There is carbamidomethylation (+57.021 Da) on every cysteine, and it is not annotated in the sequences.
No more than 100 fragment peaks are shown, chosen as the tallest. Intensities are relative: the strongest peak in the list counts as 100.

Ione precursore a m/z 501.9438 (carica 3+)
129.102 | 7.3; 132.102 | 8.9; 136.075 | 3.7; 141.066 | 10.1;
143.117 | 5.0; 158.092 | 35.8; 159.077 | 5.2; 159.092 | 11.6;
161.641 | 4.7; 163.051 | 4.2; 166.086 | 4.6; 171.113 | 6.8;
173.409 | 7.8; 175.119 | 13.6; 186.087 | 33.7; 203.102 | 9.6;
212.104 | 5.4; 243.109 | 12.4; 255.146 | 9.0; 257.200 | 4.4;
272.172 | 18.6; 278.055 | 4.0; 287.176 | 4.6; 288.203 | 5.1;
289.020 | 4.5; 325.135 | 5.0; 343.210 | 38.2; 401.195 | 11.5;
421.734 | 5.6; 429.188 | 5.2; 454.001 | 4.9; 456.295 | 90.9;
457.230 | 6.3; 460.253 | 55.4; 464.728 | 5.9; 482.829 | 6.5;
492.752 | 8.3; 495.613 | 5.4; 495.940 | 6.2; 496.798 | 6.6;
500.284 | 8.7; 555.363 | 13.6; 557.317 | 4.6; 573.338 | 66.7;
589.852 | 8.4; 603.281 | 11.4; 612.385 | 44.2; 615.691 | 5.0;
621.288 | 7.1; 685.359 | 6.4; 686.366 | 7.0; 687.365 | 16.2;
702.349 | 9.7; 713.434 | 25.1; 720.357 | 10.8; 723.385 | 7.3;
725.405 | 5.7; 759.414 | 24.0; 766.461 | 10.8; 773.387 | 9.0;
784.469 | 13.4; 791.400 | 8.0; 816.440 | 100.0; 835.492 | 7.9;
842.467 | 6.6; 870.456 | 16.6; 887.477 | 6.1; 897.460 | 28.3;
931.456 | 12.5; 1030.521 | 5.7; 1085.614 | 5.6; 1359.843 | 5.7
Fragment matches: 175.119 y1 +R; 272.172 y2 +P; 343.210 y3 +A; 456.295 y4 +L; 555.363 y5 +V; 612.385 y6 +G; 713.434 y7 +T; 784.469 y8 +A; 171.113 b2 +IG; 621.288 b6; 720.357 b7 +V; 791.400 b8 +A; 158.092 y1-17; 255.146 y2-17; 766.461 y8-18; 1085.614 y11-18; 687.365 y14-17^2; 603.281 b6-18; 702.349 b7-18; 773.387 b8-18; 931.456 b10-18; 1030.521 b11-18; 143.117 a2; 495.940 p-18^3; 141.066 internal-GT-18; 159.077 internal-GT; 136.075 immonium Y
Rank 1: IGTEYGVATGVLAPR (99%)
Molecular formula: C67H110N18O21
Monoisotopic mass: 1502.8093 Da
Share of listed intensity explained: 44%
Cleavages seen: 10 of 14
Protein: Prolyl tripeptidyl peptidase (ptpA2, A0A0D8FVB9)
Protein's organism: Ferrimicrobium acidiphilum
Neutral mass: 1502.810 Da
Order taken from the database: I1-G2, T3-G6

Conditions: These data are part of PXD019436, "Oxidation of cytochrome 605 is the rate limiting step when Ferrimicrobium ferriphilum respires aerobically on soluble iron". Sample from Ferrimicrobium acidiphilum DSM 19497. Sample conditions: strain: DSM 19497; material: cells. Cleavage enzyme: trypsin. Peptides were fragmented with HCD and the spectra were recorded on Orbitrap Fusion.